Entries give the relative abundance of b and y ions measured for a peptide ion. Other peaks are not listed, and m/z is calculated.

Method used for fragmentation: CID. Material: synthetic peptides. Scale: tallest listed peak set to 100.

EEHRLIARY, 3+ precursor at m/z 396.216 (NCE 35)
182.081	12	y1+
198.579	2	b3++
205.113	1	y3++
259.092	3	b2+
261.655	2	y4++
276.630	1	b4++
318.197	2	y5++
338.182	8	y2+
396.151	29	b3+
396.248	29	y6++
409.219	100	y3+
425.233	1	b7++
464.777	50	y7++
503.283	40	b8++
522.303	33	y4+
529.299	3	y8++
552.253	1	b4+
635.388	14	y5+
665.337	1	b5+
778.421	1	b6+
791.489	1	y6+
849.458	1	b7+

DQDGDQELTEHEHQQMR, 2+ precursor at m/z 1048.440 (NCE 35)
306.159	1	y2+
359.120	1	b3+
416.141	2	b4+
434.218	5	y3+
531.168	2	b5+
547.743	1	y8++
562.277	13	y4+
598.267	1	y9++
654.809	6	y10++
659.227	1	b6+
699.276	33	b12++
699.336	33	y5+
719.331	2	y11++
783.360	31	y12++
788.269	3	b7+
828.378	27	y6+
831.835	1	b14++
840.873	5	y13++
869.384	100	y14++
895.864	2	b15++
901.353	4	b8+
926.898	17	y15++
965.437	48	y7+
990.927	37	y16++
1002.401	3	b9+
1094.480	23	y8+
1131.444	3	b10+
1195.527	33	y9+
1268.503	10	b11+
1308.611	19	y10+
1397.545	15	b12+
1437.654	8	y11+
1534.604	8	b13+
1565.713	4	y12+
1662.663	3	b14+
1680.740	1	y13+
1737.761	1	y14+
1790.721	2	b15+
1852.788	1	y15+
1921.762	4	b16+

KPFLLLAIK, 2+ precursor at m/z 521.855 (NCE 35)
147.113	1	y1+
226.155	8	b2+
260.197	4	y2+
331.234	4	y3+
335.747	1	y6++
373.223	2	b3+
392.260	1	b7++
409.281	2	y7++
444.318	5	y4+
457.807	67	y8++
486.307	3	b4+
557.402	8	y5+
599.392	3	b5+
670.486	15	y6+
712.476	4	b6+
783.513	18	b7+
817.555	33	y7+
896.597	28	b8+
914.607	100	y8+

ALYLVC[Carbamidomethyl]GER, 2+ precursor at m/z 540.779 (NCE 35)
175.119	4	y1+
185.128	8	b2+
261.110	1	y4++
304.162	6	y2+
310.645	1	y5++
348.192	32	b3+
361.183	24	y3+
367.187	1	y6++
448.718	100	y7++
461.276	37	b4+
505.260	3	y8++
521.214	67	y4+
560.344	31	b5+
620.282	68	y5+
720.375	16	b6+
733.366	39	y6+
777.396	4	b7+
896.429	41	y7+
906.439	8	b8+

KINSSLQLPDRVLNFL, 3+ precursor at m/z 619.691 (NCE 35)
242.186	1	b2+
279.170	8	y2+
322.192	1	b6++
356.229	1	b3+
381.237	1	y6++
386.222	3	b7++
393.213	6	y3+
442.764	13	b8++
487.277	19	y8++
491.290	1	b9++
506.297	4	y4+
530.293	2	b5+
543.819	4	y9++
605.366	4	y5+
607.848	4	y10++
643.377	2	b6+
676.388	13	b12++
707.906	1	y12++
732.930	51	b13++
751.422	1	y13++
761.467	1	y6+
771.436	9	b7+
789.952	100	b14++
808.444	1	y14++
863.486	90	b15++
876.494	1	y7+
884.520	11	b8+
973.547	14	y8+
981.573	1	b9+
1086.631	1	y9+
1096.600	1	b10+

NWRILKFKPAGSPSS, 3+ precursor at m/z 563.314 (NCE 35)
193.082	1	y2+
229.119	1	b3++
285.661	2	b4++
290.135	17	y3+
301.130	2	b2+
342.203	4	b5++
377.167	3	y4+
406.250	3	b6++
434.188	3	y5+
439.224	5	y9++
457.231	7	b3+
479.785	9	b7++
503.272	4	y10++
505.225	5	y6+
570.315	5	b4+
592.359	5	b9++
602.278	12	y7+
616.356	3	y12++
627.877	5	b10++
656.388	19	b11++
683.399	18	b5+
694.406	6	y13++
699.904	100	b12++
730.373	4	y8+
748.430	5	b13++
787.446	3	y14++
791.946	51	b14++
811.494	10	b6+
877.441	7	y9+
958.562	3	b7+
1005.536	1	y10+
1086.657	1	b8+
1118.620	1	y11+
1231.704	1	y12+
1311.768	1	b11+

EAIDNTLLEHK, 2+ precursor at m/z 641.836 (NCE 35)
201.087	8	b2+
284.172	19	y2+
314.171	6	b3+
320.195	2	y5++
413.214	34	y3+
427.740	27	y7++
429.198	11	b4+
485.254	25	y8++
526.298	50	y4+
541.796	100	y9++
543.241	8	b5+
568.783	8	b10++
577.314	31	y10++
644.289	2	b6+
740.430	58	y6+
757.373	48	b7+
854.473	58	y7+
870.457	20	b8+
969.500	77	y8+
999.499	10	b9+
1082.584	23	y9+
1136.558	21	b10+
1153.621	1	y10+

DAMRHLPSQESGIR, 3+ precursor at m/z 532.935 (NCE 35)
173.116	1	y3++
175.119	2	y1+
187.071	1	b2+
216.632	1	y4++
237.610	1	b4++
281.153	1	y5++
288.203	1	y2+
306.140	5	b5++
318.112	1	b3+
345.182	4	y6++
345.224	4	y3+
362.682	16	b6++
411.208	5	b7++
432.257	17	y4+
437.225	100	y8++
454.724	5	b8++
474.213	4	b4+
493.767	10	y9++
518.753	6	b9++
561.299	15	y5+
562.296	5	y10++
583.275	11	b10++
611.272	34	b5+
626.791	2	b11++
640.347	5	y11++
655.301	2	b12++
689.358	14	y6+
705.867	11	y12++
711.843	3	b13++
724.356	66	b6+
741.386	1	y13++
776.390	15	y7+
821.409	1	b7+
873.442	33	y8+
908.441	1	b8+
986.527	1	y9+
1036.499	1	b9+
1123.585	1	y10+
1309.595	1	b12+